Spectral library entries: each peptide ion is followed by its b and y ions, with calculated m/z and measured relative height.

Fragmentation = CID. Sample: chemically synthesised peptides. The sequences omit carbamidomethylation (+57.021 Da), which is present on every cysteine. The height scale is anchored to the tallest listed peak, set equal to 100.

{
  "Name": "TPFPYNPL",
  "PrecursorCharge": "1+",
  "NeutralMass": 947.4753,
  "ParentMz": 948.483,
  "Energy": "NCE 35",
  "mzs": [343.20, 346.18, 443.23, 603.31, 606.29, 720.34, 750.38, 817.39, 847.43],
  "intensities": [7, 4, 3, 89, 19, 100, 70, 6, 6],
  "assignment": ["y3", "b3", "b4", "y5", "b5", "b6", "y6", "b7", "y7"]
}

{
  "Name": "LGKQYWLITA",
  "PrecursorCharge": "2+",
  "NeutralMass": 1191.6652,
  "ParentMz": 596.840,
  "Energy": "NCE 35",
  "mzs": [191.10, 299.21, 304.19, 417.27, 427.27, 445.25, 501.79, 511.79, 540.30, 552.32, 590.33, 603.35, 766.41, 776.41, 889.49, 894.47, 1002.58, 1022.57, 1079.59],
  "intensities": [22, 4, 8, 9, 5, 8, 26, 2, 9, 71, 8, 3, 3, 41, 46, 2, 100, 2, 2],
  "assignment": ["y2", "b3", "y3", "y4", "b4", "b7++", "b8++", "y8++", "y9++", "b9++", "b5", "y5", "y6", "b6", "b7", "y7", "b8", "y8", "y9"]
}

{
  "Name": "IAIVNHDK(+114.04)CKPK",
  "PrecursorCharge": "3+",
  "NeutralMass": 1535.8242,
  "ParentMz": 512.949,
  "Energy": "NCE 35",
  "mzs": [185.13, 244.17, 266.65, 298.21, 372.26, 387.72, 445.23, 503.28, 570.78, 583.29, 620.32, 647.34, 648.38, 676.86, 695.87, 712.38, 1165.58],
  "intensities": [6, 14, 2, 2, 7, 2, 3, 3, 7, 7, 24, 10, 3, 100, 19, 45, 2],
  "assignment": ["b2", "y2", "y4++", "b3", "y3", "y5++", "y6++", "b8++", "y8++", "b9++", "y9++", "b10++", "b6", "y10++", "b11++", "y11++", "b9"]
}

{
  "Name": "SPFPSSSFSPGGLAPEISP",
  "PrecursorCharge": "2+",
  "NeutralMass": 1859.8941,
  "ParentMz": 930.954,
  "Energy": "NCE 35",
  "mzs": [332.16, 516.25, 542.28, 603.28, 613.32, 690.31, 837.38, 937.50, 1024.53, 1135.51, 1171.60, 1248.59, 1258.63, 1319.63, 1529.75, 1545.72, 1658.81, 1745.84],
  "intensities": [3, 1, 36, 3, 18, 2, 11, 2, 11, 2, 2, 31, 2, 100, 5, 4, 22, 4],
  "assignment": ["b3", "b5", "y5", "b6", "y6", "b7", "b8", "y10", "y11", "b12", "y12", "b13", "y13", "b14", "y16", "b16", "b17", "b18"]
}